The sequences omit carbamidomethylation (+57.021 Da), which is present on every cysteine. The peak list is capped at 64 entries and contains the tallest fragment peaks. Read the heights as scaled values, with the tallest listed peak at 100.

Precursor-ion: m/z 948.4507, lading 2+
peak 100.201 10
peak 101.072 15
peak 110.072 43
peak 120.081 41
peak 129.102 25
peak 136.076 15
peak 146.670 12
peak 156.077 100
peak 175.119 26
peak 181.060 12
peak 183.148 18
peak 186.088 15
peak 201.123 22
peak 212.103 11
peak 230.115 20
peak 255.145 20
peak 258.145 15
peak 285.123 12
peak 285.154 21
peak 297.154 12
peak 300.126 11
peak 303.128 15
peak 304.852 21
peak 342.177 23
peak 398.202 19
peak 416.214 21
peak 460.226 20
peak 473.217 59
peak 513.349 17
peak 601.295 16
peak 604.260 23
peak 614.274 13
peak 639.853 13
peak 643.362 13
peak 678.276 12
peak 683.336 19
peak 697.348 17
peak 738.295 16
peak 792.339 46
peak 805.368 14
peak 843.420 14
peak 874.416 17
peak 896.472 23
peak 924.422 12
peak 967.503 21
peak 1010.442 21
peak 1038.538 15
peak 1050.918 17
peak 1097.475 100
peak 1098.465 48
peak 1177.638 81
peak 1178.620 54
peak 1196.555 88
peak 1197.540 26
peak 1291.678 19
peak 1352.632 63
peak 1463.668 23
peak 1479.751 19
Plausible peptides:
1. LSNTQGVVSAFSTMMSVH (prob. 99%)
Modifications: none; Calculated monoisotopic mass: 1894.8917 Da; Mass error: -2.6 ppm; Backbone bonds with an ion: 13 of 17; From protein: ATP synthase peripheral stalk subunit OSCP, mitochondrial (ATP5PO, P48047); Organism: Homo sapiens
Fragment annotation:
y10: 1097.475
y1: 156.077
y11: 1196.555
y13: 1352.632
y4: 473.217
y7: 792.339
H immonium: 110.072
F immonium: 120.081
y5: 604.260
y3: 342.177
y14-NH3: 1463.668
b2: 201.123
b4: 416.214
internal QGV: 285.154
y9: 1010.442
internal TQ: 230.115
y2: 255.145
b7-NH3: 683.336
b4-H2O: 398.202
b6: 601.295
Q immonium: 101.072
internal VSA: 258.145
internal QG: 186.088
internal SNT: 303.128
b3-H2O: 297.154
internal TQ-H2O: 212.103

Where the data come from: The sample was obtained from Homo sapiens. Sample details: material: liver tissue; method: LC-MS/MS, Q Exactive HF. The technique used to fragment the peptides was HCD.